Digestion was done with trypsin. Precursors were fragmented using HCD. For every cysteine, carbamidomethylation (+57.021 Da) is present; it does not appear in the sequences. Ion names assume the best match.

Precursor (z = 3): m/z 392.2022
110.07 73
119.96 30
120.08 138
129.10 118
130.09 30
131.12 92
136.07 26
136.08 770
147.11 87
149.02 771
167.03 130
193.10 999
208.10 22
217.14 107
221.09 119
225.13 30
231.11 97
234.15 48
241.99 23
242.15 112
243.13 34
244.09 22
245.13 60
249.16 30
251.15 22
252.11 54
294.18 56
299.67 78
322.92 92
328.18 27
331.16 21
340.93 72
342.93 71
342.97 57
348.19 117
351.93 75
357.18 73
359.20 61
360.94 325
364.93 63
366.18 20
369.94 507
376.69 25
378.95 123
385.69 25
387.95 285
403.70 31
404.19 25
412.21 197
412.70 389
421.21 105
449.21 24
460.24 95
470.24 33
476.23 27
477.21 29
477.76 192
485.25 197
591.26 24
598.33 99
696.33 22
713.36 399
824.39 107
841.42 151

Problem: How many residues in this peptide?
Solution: It contains 10 residues.

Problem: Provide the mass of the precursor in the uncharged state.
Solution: Evaluating 3 × (m/z − 1.00728) gives 1173.585 Da.

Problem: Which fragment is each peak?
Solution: y1+ +K (147.11), y2+ +S (234.15), y3+ +N (348.19), y4+ +H (485.25), y4++ (243.13), y5+ +L (598.33), y5++ (299.67), y6+ +D (713.36), y7+ +Q (841.42), y7++ (421.21), y8++ +I (477.76), b2+ +GY (221.09), y1-H2O+ (129.10), y1-NH3+ (130.09), y3-NH3+ (331.16), y7-NH3+ (824.39), y7-H2O++ (412.21), y7-NH3++ (412.70), a2+ (193.10), int(IQ) (242.15), int(QD) (244.09), int(LH) (251.15), int(HN) (252.11), int(IQD) (357.18), int(DLH) (366.18), Imm-H (110.07), Imm-Y (136.08)

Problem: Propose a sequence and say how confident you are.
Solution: GYIQDLHNSK
Chance of being right: 99%

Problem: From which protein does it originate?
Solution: Chondroitin sulfate synthase 3 (CHSY3, Q70JA7), residues 377 to 386.